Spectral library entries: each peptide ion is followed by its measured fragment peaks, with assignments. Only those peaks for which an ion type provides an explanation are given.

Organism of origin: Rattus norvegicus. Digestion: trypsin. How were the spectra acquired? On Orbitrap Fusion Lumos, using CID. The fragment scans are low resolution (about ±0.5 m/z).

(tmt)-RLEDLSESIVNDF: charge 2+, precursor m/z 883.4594
536.8   5 = b7++
580.3   7 = b8++
628.5   4 = b3
629.3   1 = b3 isotope
637.0   13 = b9++
686.4   15 = b10++
726.5   2 = b4-NH3
743.4   35 = b4
744.3   2 = b4 isotope
792.3   9 = b12-H2O++ or b12-NH3++
801.0   100 = b12++
856.5   7 = b5
857.3   2 = b5 isotope
874.8   17 = parent-H2O++
1023.5   4 = y9
1072.6   8 = b7
1141.6   2 = b8-H2O
1159.7   4 = b8
1244.7   3 = a9
1272.8   10 = b9
1371.9   11 = b10
Assignment confidence: 0.99

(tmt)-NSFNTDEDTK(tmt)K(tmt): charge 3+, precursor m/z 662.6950
344.2   3 = b1
376.2   9 = y1
377.3   3 = y1 isotope
417.9   100 = y3++
431.2   2 = b2
475.3   12 = y4++
540.0   99 = y5++
550.4   4 = a3
648.3   32 = y7++
692.2   5 = b4
705.2   10 = y8++
793.4   4 = b5
822.1   11 = y10++
834.7   3 = y3
908.4   29 = b6
1037.4   7 = b7
1038.5   3 = b7 isotope
1152.5   27 = b8
1153.5   14 = b8 isotope
Assignment confidence: 0.99